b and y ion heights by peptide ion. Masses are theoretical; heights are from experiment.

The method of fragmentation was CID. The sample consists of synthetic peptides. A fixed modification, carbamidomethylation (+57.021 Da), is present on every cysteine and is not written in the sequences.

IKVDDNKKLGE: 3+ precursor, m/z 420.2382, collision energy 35
205.0819 [2] = y2
242.1863 [6] = b2
287.6816 [1] = y5++
318.1660 [2] = y3
341.2547 [1] = b3
343.1794 [1] = b6++
344.7030 [77] = y6++
402.2165 [24] = y7++
407.2269 [2] = b7++
446.2609 [6] = y4
456.2816 [5] = b4
459.7300 [9] = y8++
471.2744 [2] = b8++
509.2642 [100] = y9++
527.8164 [1] = b9++
556.3271 [3] = b10++
571.3086 [30] = b5
573.3117 [43] = y10++
574.3559 [36] = y5
688.3988 [1] = y6

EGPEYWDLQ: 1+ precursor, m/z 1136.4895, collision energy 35
561.2667 [14] = y4
576.2300 [8] = b5
724.3301 [10] = y5
762.3093 [24] = b6
877.3363 [24] = b7
950.4254 [19] = y7
990.4203 [100] = b8
1007.4469 [3] = y8

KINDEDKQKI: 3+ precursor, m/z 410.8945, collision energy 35
132.1019 [4] = y1
242.1863 [4] = b2
258.6788 [21] = y4++
260.1969 [5] = y2
300.6530 [2] = b5++
316.1923 [100] = y5++
356.2292 [9] = b3
358.1665 [5] = b6++
380.7136 [47] = y6++
388.2554 [13] = y3
422.2140 [2] = b7++
438.2271 [3] = y7++
471.2562 [28] = b4
486.2433 [20] = b8++
495.2485 [66] = y8++
516.3504 [11] = y4
550.2908 [94] = b9++
551.7906 [96] = y9++
600.2988 [15] = b5
631.3774 [6] = y5
715.3257 [9] = b6
843.4207 [3] = b7
971.4792 [2] = b8
989.4898 [2] = y8

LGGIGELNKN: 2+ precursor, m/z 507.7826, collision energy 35
171.1128 [18] = b2
228.1343 [21] = b3
261.1557 [13] = y2
337.6770 [1] = y6++
341.2183 [21] = b4
375.1987 [22] = y3
394.2191 [7] = y7++
398.2398 [7] = b5
422.7298 [17] = y8++
441.7558 [9] = b9++
451.2405 [13] = y9++
488.2827 [37] = y4
527.2824 [14] = b6
617.3253 [12] = y5
640.3665 [32] = b7
674.3468 [100] = y6
754.4094 [11] = b8
787.4308 [7] = y7
844.4523 [20] = y8
882.5043 [38] = b9
901.4738 [14] = y9

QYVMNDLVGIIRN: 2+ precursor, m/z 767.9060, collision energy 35
289.1619 [15] = y2
292.1292 [4] = b2
391.1976 [11] = b3
402.2459 [51] = y3
515.3300 [4] = y4
522.2381 [4] = b4
572.3515 [100] = y5
671.4199 [27] = y6
701.8792 [49] = b12++
703.8766 [6] = y12++
751.3079 [33] = b6
784.5040 [15] = y7
899.5309 [11] = y8
963.4604 [21] = b8
1013.5738 [15] = y9
1133.5659 [17] = b10
1144.6143 [23] = y10
1243.6827 [16] = y11
1246.6500 [7] = b11

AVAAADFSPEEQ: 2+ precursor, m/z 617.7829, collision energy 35
242.1499 [6] = b3
276.1190 [5] = y2
313.1870 [8] = b4
384.2242 [20] = b5
405.1616 [3] = y3
499.2511 [14] = b6
502.2144 [62] = y4
589.2464 [100] = y5
646.3195 [51] = b7
733.3515 [54] = b8
736.3148 [11] = y6
830.4043 [4] = b9
851.3417 [48] = y7
922.3788 [10] = y8
959.4469 [11] = b10
993.4160 [6] = y9
1064.4531 [1] = y10
1088.4895 [57] = b11

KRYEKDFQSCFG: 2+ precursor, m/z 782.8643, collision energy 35
285.2033 [2] = b2
383.1384 [7] = y3
448.2667 [1] = b3
470.1704 [9] = y4
484.2534 [2] = b7++
494.7133 [2] = y8++
548.2827 [4] = b8++
577.3093 [17] = b4
591.7988 [6] = b9++
598.2290 [3] = y5
640.7662 [2] = y10++
671.8141 [40] = b10++
705.4042 [25] = b5
718.8168 [18] = y11++
745.2974 [100] = y6
820.4312 [48] = b6
860.3243 [2] = y7
967.4996 [12] = b7
988.4193 [9] = y8
1095.5582 [27] = b8
1117.4619 [2] = y9
1182.5902 [9] = b9
1280.5253 [5] = y10

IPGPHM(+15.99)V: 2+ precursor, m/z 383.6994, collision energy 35
211.1441 [6] = b2
265.1216 [4] = y2
268.1656 [2] = b3
278.6310 [5] = y5++
325.1600 [6] = b6++
327.1574 [100] = y6++
402.1806 [2] = y3
502.2773 [5] = b5
556.2548 [17] = y5
653.3076 [18] = y6

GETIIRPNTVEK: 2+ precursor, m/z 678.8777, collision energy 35
585.8457 [2] = y10++
670.3882 [100] = b6
1081.6000 [2] = b10
1210.6426 [1] = b11

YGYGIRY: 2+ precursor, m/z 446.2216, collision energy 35
182.0812 [53] = y1
221.0921 [45] = b2
336.1792 [28] = y5++
338.1823 [57] = y2
355.6847 [47] = b6++
364.6899 [23] = y6++
384.1554 [32] = b3
441.1768 [5] = b4
451.2664 [12] = y3
508.2878 [100] = y4
554.2609 [9] = b5
671.3511 [96] = y5
710.3621 [48] = b6
728.3726 [42] = y6

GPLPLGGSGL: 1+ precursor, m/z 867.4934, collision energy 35
268.1656 [2] = b3
390.1983 [3] = y5
478.3024 [7] = b5
503.2824 [1] = y6
535.3239 [6] = b6
592.3453 [7] = b7
600.3351 [100] = y7
679.3774 [6] = b8
713.4192 [7] = y8
736.3988 [5] = b9

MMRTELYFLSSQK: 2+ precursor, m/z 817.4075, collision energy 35
275.1714 [12] = y2
362.2034 [48] = y3
419.1894 [16] = b3
449.2354 [100] = y4
463.2172 [4] = b7++
493.2713 [20] = y8++
520.2371 [8] = b4
536.7513 [4] = b8++
557.7926 [8] = y9++
562.3195 [56] = y5
593.2934 [20] = b9++
608.3164 [4] = y10++
636.8094 [8] = b10++
649.2796 [60] = b5
680.3254 [8] = b11++
686.3670 [32] = y11++
709.3879 [76] = y6
744.3547 [32] = b12++
751.8872 [8] = y12++
762.3637 [52] = b6
872.4512 [36] = y7
925.4270 [88] = b7
985.5353 [40] = y8
1072.4955 [72] = b8
1114.5779 [16] = y9
1185.5795 [76] = b9
1215.6256 [16] = y10
1272.6116 [32] = b10
1359.6436 [64] = b11
1487.7021 [12] = b12